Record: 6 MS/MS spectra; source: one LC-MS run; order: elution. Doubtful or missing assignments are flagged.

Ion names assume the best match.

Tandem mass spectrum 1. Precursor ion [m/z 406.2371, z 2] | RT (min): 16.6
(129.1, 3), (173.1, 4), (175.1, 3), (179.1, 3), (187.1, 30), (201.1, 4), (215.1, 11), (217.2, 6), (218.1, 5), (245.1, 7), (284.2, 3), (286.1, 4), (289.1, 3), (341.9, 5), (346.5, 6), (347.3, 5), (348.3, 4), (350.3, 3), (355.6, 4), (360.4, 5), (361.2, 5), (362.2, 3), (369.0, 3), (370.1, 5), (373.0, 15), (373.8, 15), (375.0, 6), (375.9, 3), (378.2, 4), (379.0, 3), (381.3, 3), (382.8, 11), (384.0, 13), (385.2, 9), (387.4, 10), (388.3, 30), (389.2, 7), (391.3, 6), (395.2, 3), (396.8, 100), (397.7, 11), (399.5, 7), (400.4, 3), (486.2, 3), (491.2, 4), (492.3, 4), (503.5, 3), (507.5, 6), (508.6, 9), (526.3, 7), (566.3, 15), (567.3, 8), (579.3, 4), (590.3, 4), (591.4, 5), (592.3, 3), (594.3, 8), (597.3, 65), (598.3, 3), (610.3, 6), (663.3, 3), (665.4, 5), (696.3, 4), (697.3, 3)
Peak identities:
ion	m/z
a2	187.1
b2	215.1
y2	284.2
b3	286.1
b4-H2O	381.3
y3-H2O	395.2
precursor-H2O^2	396.8
y4	526.3
y5-H2O	579.3
y5	597.3
y5+i	598.3
b6	665.4
Candidate: TIAIEHK
How sure: 85%

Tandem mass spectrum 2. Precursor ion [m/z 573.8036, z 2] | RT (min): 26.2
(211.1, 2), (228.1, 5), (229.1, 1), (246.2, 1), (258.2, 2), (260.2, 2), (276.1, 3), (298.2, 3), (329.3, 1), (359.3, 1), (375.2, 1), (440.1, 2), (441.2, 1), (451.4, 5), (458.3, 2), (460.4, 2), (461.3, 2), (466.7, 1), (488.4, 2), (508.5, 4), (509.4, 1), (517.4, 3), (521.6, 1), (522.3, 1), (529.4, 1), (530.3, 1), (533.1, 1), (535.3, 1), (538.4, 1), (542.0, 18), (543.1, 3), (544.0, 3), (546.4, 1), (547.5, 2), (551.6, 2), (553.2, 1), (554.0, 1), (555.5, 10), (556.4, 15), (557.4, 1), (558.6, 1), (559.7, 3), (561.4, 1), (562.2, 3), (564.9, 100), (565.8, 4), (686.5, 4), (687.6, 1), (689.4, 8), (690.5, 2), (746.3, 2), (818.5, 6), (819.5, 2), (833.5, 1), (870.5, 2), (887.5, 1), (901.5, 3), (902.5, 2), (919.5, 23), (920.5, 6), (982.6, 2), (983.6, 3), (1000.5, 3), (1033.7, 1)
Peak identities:
ion	m/z
b2	228.1
y9^2	517.4
precursor-H2O^2	564.9
y6	689.4
y6+i	690.5
y7	818.5
y7+i	819.5
y8-H2O	901.5
y8	919.5
y8+i	920.5
b9-NH3	983.6
b9	1000.5
Candidate: LNTENSEVIK
How sure: 99%

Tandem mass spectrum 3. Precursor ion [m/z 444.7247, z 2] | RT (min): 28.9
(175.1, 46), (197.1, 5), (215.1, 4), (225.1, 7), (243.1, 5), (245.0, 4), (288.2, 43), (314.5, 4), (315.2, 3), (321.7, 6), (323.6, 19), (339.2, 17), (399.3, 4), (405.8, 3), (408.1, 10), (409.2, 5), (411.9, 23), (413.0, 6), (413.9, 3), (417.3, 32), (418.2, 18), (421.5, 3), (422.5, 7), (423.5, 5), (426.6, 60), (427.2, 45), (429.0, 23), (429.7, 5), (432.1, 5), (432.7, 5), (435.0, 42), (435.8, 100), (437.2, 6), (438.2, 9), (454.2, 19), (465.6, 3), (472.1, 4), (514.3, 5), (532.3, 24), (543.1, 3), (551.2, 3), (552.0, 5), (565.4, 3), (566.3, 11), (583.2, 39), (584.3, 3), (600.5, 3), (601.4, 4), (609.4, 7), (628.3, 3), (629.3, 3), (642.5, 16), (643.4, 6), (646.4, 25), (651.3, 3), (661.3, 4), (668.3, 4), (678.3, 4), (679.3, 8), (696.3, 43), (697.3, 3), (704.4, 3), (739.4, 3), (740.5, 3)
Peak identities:
ion	m/z
y1	175.1
a2	215.1
b2-H2O	225.1
b2	243.1
y2	288.2
y5^2	323.6
b3-H2O	339.2
y3-H2O	399.3
y3	417.3
precursor-H2O^2	435.8
b4-H2O	454.2
b4	472.1
y4-H2O	514.3
y4	532.3
b5-H2O	583.2
y5-H2O	628.3
y5	646.4
b6-H2O	696.3
Candidate: ELNDEIR
How sure: 85%

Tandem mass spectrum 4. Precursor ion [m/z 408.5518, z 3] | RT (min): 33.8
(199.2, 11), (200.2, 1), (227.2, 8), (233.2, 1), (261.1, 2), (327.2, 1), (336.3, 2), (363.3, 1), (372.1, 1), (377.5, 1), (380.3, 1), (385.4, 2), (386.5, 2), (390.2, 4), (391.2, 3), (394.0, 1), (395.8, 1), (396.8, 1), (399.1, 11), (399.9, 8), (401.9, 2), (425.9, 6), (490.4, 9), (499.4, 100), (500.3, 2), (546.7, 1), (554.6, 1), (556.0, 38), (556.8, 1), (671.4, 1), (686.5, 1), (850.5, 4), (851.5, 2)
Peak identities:
ion	m/z
a2	199.2
b2	227.2
y2	261.1
b7^2	425.9
y8-H2O^2	490.4
y8^2	499.4
y9^2	556.0
b7	850.5
b7+i	851.5
Candidate: LIVDM[+15.9949]DFINK
How sure: 30%

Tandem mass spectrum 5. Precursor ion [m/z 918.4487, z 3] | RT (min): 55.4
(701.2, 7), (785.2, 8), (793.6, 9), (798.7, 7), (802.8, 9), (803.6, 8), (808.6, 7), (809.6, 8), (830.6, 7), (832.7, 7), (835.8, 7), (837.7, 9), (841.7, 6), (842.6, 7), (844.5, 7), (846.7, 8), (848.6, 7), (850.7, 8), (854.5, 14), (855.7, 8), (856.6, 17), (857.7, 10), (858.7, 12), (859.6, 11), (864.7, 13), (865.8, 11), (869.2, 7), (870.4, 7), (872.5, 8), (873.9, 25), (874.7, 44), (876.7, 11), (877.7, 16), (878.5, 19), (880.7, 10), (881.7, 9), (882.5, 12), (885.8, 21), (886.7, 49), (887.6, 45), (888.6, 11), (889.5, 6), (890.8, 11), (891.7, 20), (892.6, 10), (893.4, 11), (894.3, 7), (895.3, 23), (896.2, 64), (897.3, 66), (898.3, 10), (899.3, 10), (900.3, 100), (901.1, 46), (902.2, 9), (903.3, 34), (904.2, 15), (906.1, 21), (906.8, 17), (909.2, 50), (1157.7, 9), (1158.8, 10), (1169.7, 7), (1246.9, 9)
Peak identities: -
Candidate: no reliable match

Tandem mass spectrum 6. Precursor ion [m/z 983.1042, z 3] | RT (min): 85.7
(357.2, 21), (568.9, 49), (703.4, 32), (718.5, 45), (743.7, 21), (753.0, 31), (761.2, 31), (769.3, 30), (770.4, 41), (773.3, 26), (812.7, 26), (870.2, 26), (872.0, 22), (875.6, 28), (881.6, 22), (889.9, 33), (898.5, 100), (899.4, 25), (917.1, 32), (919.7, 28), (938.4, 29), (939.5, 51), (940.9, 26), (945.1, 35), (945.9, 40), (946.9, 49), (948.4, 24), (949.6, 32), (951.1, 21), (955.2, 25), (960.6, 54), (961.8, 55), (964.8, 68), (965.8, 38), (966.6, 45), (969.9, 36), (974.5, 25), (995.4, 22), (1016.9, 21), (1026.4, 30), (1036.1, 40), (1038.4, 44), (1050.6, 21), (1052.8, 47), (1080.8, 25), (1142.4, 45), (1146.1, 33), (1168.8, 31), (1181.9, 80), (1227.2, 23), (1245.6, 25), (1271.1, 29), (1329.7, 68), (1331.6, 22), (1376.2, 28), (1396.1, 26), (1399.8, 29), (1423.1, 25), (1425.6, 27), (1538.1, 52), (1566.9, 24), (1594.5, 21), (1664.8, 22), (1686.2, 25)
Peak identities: -
Candidate: unknown

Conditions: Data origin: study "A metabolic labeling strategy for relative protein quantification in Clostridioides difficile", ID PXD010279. The origin of the sample is Clostridioides difficile 630. The sample: strain: 630Δerm; material: cells; extract: cytosolic protein fraction; medium: brain heart infusion (BHI) complex medium; time: early stationary phase; internal standard: 15N-labelled cells grown on 15N-CDCM. The peptides come from proteins digested with trypsin. Instrument: LTQ Orbitrap Velos; fragmentation: CID. Expect fragment mass errors of up to 0.5 m/z.